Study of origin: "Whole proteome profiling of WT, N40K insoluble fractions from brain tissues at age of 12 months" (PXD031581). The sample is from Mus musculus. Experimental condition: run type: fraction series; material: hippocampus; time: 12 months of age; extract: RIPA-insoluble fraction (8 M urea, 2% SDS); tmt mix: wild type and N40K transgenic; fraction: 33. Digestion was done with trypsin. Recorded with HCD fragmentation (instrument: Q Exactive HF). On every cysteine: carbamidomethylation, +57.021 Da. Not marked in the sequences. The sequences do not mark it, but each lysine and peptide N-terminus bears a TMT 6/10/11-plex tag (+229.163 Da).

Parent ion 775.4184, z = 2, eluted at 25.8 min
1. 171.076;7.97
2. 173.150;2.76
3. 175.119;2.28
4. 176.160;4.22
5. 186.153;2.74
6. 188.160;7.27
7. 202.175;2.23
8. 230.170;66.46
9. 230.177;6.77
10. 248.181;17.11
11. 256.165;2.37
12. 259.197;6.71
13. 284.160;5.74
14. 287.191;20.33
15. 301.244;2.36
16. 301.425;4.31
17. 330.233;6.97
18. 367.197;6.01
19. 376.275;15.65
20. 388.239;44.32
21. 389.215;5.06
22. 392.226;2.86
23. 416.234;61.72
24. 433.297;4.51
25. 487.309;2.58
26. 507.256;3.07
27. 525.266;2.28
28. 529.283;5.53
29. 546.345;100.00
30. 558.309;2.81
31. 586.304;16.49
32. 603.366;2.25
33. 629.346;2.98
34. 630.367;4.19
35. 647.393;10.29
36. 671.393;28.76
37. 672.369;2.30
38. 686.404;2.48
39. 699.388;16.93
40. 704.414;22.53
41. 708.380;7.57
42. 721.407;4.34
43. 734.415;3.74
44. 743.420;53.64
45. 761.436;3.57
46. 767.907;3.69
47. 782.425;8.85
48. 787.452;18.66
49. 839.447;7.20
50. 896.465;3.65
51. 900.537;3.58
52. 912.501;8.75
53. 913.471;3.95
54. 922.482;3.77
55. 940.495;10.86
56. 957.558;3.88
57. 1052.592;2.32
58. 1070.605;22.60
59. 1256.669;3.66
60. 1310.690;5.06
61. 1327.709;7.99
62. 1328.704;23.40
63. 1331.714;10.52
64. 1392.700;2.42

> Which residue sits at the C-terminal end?
K, lysine.

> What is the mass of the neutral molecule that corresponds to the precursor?
1548.822 Da, the result of (m/z minus 1.00728) times 2.

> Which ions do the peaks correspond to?
376.275 y1 +K; 433.297 y2 +G; 546.345 y3 +P[+15.9949]; 647.393 y4 +T; 704.414 y5 +G; 287.191 b1 +G; 416.234 b2 +E; 529.283 b3 +P[+15.9949]; 586.304 b4 +G; 699.388 b5 +L; 630.367 y4-NH3; 686.404 y5-H2O; 787.452 y6-CH4SO; 900.537 y7-CH4SO; 957.558 y8-CH4SO; 1070.605 y9-CH4SO; 782.425 b6-CH4SO; 839.447 b7-CH4SO; 940.495 b8-CH4SO; 259.197 a1; 388.239 a2; 558.309 a4; 671.393 a5; 743.420 precursor-CH4SO²⁺; 171.076 internal P[+15.9949]G; 284.160 internal P[+15.9949]GL; 230.170 intact tag

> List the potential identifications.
{"GEP[+15.9949]GLM[+15.9949]GTP[+15.9949]GK": "90%"}

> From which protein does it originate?
Type IV collagen alpha 6 chain (Col4a6, Q9ESQ1), residues 1328 to 1338.

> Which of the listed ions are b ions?
b1, b2, b3, b4 and b5.

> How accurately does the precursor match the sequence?
Compared with the calculated m/z (775.4184), the error amounts to -0.1 ppm.

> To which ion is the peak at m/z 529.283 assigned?
The ion b3 gives the peak at m/z 529.283; it corresponds to the first 3 residues (GEP), charge 1+.